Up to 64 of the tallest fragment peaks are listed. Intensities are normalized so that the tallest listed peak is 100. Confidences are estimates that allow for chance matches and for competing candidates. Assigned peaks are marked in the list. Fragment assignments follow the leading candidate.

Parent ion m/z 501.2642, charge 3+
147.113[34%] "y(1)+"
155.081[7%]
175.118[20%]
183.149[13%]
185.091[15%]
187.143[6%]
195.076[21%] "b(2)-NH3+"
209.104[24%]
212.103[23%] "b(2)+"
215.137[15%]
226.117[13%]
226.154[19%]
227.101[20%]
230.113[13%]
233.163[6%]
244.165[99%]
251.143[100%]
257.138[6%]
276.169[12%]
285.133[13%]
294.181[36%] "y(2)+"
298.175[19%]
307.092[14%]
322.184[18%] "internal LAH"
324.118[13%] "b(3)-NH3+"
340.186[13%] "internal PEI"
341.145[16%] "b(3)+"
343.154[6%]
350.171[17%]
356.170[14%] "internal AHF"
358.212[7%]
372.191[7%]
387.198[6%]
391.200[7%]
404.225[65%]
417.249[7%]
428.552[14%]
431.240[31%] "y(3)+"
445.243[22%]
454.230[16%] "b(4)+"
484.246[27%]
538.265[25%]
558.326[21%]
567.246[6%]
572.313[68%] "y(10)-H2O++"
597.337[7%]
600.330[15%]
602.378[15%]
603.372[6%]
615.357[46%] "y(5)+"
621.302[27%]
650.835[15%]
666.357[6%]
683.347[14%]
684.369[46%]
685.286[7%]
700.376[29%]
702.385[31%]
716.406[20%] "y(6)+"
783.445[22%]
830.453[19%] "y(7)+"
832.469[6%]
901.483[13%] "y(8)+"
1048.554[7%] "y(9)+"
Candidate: NPEIFANTLAHFK
Confidence: high, 99%
Other candidates: nothing close
Modifications: none; Molecular formula: C70H104N18O19; Calculated monoisotopic mass: 1500.7725 Da; Precursor error: -1.2 ppm; Explained intensity: 31%; Bond coverage: 10 of 12; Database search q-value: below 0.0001; Protein: Uncharacterized protein (B9G79_00790, A0A1Z3N447); Observed mass: 1500.771 Da; Residues whose order the peaks leave open: N1-P2, L9-A10
Another precursor seems to contribute: SPIFLGSVQAPGATR (3+), giving 175.118 [y(1)+], 185.091 [b(2)+], 276.169 [y(2)+], 298.175 [b(3)+], 404.225 [y(4)+], 445.243 [b(4)+], 558.326 [b(5)+], 700.376 [y(7)+], 702.385 [b(7)+]

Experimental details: Experimental condition: organism: Bdellovibrio bacteriovorus; material: cells; extract: whole cell extract; method: Q Exactive, HCD, 120 min gradient. The protein sample was treated with trypsin for digestion. Fragmentation = HCD.